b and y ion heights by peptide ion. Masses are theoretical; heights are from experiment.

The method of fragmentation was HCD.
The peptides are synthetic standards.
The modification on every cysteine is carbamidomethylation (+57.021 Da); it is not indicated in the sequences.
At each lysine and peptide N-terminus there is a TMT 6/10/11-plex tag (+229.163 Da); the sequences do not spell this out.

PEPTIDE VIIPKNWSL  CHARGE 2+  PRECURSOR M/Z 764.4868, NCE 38
219.134 1 y2+
329.239 88 b1+
442.323 100 b2+
487.287 1 y6++
505.362 11 b5++
555.407 74 b3+
562.384 25 b6++
655.423 13 b7++
698.939 13 b8++
876.514 3 y5+
973.567 77 y6+
1086.651 15 y7+
1199.735 14 y8+

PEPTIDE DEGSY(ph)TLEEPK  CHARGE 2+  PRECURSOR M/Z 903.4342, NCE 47
345.197 100 b1+
376.276 36 y1+
473.328 97 y2+
474.240 41 b2+
531.261 22 b3+
602.371 5 y3+
618.293 33 b4+
731.414 5 y4+
861.323 9 b5+
945.545 2 y6+
962.371 7 b6+
1075.455 4 b7+
1204.497 5 b8+

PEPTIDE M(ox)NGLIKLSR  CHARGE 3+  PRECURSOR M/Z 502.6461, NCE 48
175.119 100 y1+
262.151 16 y2+
366.750 6 y4++
375.235 14 y3+
377.206 4 b1+
423.292 7 y5++
479.834 4 y6++
491.249 2 b2+
508.345 7 y7++
548.270 6 b3+
565.366 23 y8++
661.354 2 b4+
732.493 5 y4+
845.577 4 y5+
1015.683 2 y7+
1131.696 6 b6+

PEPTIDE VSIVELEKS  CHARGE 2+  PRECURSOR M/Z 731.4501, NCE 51
329.239 62 b1+
416.271 100 b2+
463.308 10 y2+
529.355 31 b3+
592.350 3 y3+
628.423 16 b4+
705.434 2 y4+
757.466 11 b5+